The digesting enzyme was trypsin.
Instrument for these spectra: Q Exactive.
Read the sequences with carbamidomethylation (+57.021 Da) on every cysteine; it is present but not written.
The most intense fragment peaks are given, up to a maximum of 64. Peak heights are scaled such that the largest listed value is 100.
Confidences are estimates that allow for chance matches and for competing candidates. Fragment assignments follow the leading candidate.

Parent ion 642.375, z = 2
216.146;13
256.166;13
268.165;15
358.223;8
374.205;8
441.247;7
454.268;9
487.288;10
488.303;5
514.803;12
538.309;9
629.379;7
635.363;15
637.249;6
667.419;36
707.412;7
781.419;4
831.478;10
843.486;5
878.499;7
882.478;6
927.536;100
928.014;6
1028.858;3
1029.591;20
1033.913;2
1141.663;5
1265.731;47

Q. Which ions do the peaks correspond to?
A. 441.247 y3, 667.419 y5, 927.536 y7, 514.803 y8²⁺, 1141.663 y9, 256.166 b3, 454.268 b5, 843.486 b8, 374.205 int PYI

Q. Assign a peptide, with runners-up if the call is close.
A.
- AALTPYILFFK - 0.99

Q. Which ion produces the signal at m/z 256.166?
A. The m/z 256.166 peak is b3, meaning the first 3 residues (AAL), charge 1+.